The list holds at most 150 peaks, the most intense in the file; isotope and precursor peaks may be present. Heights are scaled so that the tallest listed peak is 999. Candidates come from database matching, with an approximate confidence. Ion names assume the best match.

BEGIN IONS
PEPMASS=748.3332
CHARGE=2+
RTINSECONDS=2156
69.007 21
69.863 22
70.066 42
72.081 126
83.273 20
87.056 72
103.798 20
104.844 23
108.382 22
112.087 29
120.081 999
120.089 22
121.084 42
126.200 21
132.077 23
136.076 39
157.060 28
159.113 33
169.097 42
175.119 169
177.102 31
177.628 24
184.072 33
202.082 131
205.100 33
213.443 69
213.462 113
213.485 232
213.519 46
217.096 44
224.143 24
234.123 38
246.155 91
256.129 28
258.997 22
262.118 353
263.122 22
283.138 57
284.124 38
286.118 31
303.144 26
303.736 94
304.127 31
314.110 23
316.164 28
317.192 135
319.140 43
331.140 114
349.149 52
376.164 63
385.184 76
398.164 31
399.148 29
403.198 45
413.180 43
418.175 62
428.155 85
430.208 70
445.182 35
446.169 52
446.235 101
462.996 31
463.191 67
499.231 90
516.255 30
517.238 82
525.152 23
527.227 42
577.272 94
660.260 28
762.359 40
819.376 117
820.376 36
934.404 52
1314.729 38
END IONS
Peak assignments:
mz,ion
175.119,y_1 +R
246.155,y_2 +A
317.192,y_3 +A
446.235,y_4 +E
577.272,y_5 +M
762.359,y_7 +GQ
819.376,y_8 +G
934.404,y_9 +D
517.238,y_10++ +V
262.118,b_3 +GGF
376.164,b_4 +N
463.191,b_5 +S
445.182,b_5-H2O
446.169,b_5-NH3
660.260,b_7-NH3
87.056,a_2
234.123,a_3
184.072,NS-H2O internal
202.082,NS internal
319.140,GFN internal
331.140,FNS-H2O internal
349.149,FNS internal
72.081,imm(V)
112.087,imm(R-NH3)
120.081,imm(F)
121.084,imm(F) M+1
263.122,b_3 M+1
820.376,y_8 M+1
Peptide matches: {"GGFNSVDGGQMEAAR": "99%"}
Modified residues: none
Chemical formula: C60H94N20O23S
Theoretical neutral mass: 1494.6521 Da
Error: -0.2 ppm
Matched intensity: 61%
Backbone bonds with an ion: 11 of 14
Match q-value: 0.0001
Protein: Glutamine-binding protein/glutamine transport system permease (FTRO_0060550, A0A3F3HFX7)
Position in protein: 375-389
Protein's organism: Fructobacillus tropaeoli
Order taken from the database: G1-F3, G9-Q10

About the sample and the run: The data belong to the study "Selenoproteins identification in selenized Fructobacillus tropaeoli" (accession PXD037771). Origin (species): Fructobacillus tropaeoli. Sample conditions: strain: CRL 2034; material: cell-free extract; medium: MRSf; time: 24 h growth; extract: size-exclusion chromatography selenium peak fraction, trypsin digest. Proteins were digested with trypsin. MS/MS on Q Exactive HF, fragmentation by HCD.